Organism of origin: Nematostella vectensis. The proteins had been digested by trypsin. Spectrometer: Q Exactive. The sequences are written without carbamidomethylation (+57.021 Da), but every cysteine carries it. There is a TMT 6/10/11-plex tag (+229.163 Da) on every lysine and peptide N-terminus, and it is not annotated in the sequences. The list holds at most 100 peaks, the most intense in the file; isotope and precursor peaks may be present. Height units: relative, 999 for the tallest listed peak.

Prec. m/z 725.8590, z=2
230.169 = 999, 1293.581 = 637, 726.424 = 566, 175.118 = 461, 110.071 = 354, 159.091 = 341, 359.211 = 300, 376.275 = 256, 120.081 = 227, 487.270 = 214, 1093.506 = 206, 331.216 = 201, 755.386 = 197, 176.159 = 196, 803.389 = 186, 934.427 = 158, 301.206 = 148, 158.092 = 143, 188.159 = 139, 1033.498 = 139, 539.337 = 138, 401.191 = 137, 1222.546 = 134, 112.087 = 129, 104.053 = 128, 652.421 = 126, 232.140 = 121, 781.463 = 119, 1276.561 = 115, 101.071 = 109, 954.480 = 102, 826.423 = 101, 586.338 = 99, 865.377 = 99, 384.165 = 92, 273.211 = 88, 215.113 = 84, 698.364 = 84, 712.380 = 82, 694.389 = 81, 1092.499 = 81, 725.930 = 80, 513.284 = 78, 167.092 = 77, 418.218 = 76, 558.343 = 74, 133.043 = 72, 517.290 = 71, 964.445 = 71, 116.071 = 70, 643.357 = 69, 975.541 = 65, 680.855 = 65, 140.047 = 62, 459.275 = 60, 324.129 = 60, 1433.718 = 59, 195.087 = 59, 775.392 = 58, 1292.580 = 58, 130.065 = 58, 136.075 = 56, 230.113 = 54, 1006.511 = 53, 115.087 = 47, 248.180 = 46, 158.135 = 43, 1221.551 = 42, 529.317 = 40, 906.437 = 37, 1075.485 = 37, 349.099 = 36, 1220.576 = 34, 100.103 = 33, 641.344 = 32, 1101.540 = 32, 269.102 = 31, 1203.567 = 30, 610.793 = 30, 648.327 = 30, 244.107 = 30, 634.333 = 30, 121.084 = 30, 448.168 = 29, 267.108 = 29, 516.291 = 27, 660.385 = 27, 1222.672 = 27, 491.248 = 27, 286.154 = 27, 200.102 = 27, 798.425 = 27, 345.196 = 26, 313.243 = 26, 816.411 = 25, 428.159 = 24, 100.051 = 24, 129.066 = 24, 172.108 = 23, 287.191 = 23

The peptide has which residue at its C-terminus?
Arginine, i.e. R.

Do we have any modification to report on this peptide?
No.

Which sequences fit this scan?
EQVGCMVWGR, near certain

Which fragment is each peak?
175.12: y1
232.14: y2
418.22: y3
517.29: y4
648.33: y5
865.38: y7
964.45: y8
1092.50: y9
359.21: b1
487.27: b2
586.34: b3
643.36: b4
803.39: b5
934.43: b6
1033.50: b7
158.09: y1-NH3
215.11: y2-NH3
401.19: y3-NH3
1075.49: y9-NH3
331.22: a1
459.28: a2
558.34: a3
775.39: a5
906.44: a6
349.10: internal-GCM
448.17: internal-VGCM
101.07: imm. Q
104.05: imm. M
112.09: imm. R-NH3
133.04: imm. C(cam)
159.09: imm. W
230.17: tag ion